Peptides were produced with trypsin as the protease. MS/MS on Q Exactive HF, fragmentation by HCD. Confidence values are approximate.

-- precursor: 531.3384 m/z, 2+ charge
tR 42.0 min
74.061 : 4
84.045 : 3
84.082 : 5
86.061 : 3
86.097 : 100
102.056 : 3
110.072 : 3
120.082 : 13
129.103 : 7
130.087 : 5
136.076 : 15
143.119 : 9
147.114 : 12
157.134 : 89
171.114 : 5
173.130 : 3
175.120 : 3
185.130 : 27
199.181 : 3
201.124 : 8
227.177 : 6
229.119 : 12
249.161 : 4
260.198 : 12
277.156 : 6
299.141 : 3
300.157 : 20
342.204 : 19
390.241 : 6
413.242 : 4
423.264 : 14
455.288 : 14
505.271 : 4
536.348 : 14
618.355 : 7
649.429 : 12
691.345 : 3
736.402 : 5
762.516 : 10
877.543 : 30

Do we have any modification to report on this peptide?
None to report.

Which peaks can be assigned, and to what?
84.082 is immonium K-NH3, 86.097 is immonium L/I, 129.103 is y1-H2O, 130.087 is y1-NH3, 136.076 is immonium Y, 147.114 is y1, 157.134 is a2, 185.130 is b2, 199.181 is int LI-CO, 201.124 is int LD-CO, 227.177 is int LI, 229.119 is int LD, 249.161 is int LY-CO, 260.198 is y2, 277.156 is int LY, 300.157 is b3, 342.204 is int LDL, 390.241 is int ILY, 413.242 is b4, 423.264 is y3, 455.288 is int LDLI, 536.348 is y4, 649.429 is y5, 762.516 is y6, 877.543 is y7

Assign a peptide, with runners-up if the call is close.
ALDLILYLK
Confidence: 0.99

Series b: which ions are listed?
b2, b3 and b4.

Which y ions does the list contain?
y1, y2, y3, y4, y5, y6 and y7.